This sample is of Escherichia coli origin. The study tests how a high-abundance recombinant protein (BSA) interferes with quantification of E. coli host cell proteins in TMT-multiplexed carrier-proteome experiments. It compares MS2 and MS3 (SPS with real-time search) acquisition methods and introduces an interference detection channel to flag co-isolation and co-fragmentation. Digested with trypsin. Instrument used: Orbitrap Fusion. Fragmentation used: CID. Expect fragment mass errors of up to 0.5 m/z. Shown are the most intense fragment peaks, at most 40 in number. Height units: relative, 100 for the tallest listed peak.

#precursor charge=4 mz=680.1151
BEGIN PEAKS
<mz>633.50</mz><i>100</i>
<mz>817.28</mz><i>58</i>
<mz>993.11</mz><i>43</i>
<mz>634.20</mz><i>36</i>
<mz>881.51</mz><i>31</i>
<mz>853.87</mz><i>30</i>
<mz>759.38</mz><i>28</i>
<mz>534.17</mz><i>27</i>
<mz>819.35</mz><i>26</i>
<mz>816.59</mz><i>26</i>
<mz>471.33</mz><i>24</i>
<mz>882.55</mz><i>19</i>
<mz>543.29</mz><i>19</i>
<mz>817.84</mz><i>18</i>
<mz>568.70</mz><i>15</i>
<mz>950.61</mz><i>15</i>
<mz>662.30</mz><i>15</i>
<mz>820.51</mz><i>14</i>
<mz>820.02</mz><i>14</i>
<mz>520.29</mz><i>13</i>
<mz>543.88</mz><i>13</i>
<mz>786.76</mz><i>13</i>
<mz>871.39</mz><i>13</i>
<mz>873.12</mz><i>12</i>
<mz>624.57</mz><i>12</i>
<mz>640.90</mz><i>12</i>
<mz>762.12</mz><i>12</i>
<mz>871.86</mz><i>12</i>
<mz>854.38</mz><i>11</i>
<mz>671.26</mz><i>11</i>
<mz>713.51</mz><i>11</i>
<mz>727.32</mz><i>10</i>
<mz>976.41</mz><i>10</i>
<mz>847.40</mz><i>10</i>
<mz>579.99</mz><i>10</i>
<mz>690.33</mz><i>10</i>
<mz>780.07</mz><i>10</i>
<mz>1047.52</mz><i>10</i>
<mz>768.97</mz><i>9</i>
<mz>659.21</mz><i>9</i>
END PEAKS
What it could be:
- (+229.16)-LQYVNEALK(+229.16)DEHWIC(+57.02)GQR	99%
Elemental formula: C115[13C]8H191N31[15N]2O34S; Calculated monoisotopic mass: 2716.4161 Da; Matched intensity: 50%; Cleavages seen: 11 of 17; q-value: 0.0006; From protein: Glutathione S-transferase GstA (gstA, P0A9D3); Protein positions: 133-150; Organism: Escherichia coli; Neutral mass: 2716.431 Da; Residues the ladder does not order: L1-Q2, Y3-V4, L8-K9, C15-R18
Peak assignments:
520.29  y4
633.50  y5
819.35  y6
543.29  y8²⁺
871.39  y12²⁺
624.57  y13³⁺
993.11  y14²⁺
471.33  b2
847.40  b5
976.41  b6
1047.52  b7
759.38  b9²⁺
817.28  b10²⁺
881.51  b11²⁺